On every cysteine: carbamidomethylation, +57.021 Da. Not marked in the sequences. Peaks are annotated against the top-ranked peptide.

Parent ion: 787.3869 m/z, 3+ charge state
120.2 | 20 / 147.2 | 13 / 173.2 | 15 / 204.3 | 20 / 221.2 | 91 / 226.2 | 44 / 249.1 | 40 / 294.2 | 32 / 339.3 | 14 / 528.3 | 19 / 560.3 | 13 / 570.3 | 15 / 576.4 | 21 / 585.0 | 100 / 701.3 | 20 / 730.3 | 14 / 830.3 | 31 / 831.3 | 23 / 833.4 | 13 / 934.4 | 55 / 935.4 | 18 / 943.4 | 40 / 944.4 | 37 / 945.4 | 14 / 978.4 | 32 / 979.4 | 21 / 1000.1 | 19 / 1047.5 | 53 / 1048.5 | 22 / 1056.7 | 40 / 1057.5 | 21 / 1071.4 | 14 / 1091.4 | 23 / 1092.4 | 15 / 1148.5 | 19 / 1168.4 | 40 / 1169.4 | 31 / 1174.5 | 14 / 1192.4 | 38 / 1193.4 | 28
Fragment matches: 585.0: y(9)^2; 221.2: a(2); 1168.4: y(9); 943.4: y(7); 1056.7: y(17)^2; 249.1: b(2); 1192.4: b(10); 294.2: y(2); 978.4: b(8); 830.3: y(6); 1169.4: y(9)+i; 1193.4: b(10)+i; 1091.4: b(9); 979.4: b(8)+i; 120.2: imm. F; 701.3: y(5); 1000.1: y(16)^2; 570.3: y(4); 1092.4: b(9)+i; 1071.4: y(8); 1174.5: b(10)-H2O; 147.2: y(1); 560.3: b(5)-H2O
Peptide call: TFLSEREDLTPQIEMFEFK
Match probability: 99%
Alternatives: none in contention
Elemental formula: C107H162N24O34S; Calculated monoisotopic mass: 2359.1406 Da; Explained intensity: 63%; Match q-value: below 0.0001; Protein: Integrator complex subunit 1 (IntS1, Q9W1C5); Species: Drosophila melanogaster; Stretches of unproven order: T1-F2, S4-D8, F16-E17

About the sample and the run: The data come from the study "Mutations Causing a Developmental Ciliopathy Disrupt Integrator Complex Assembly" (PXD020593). The study covers Drosophila melanogaster and Homo sapiens. Experimental condition: strain: S2. The digesting enzyme was trypsin. The spectra were recorded on Orbitrap Fusion. Expect fragment mass errors of up to 0.5 m/z.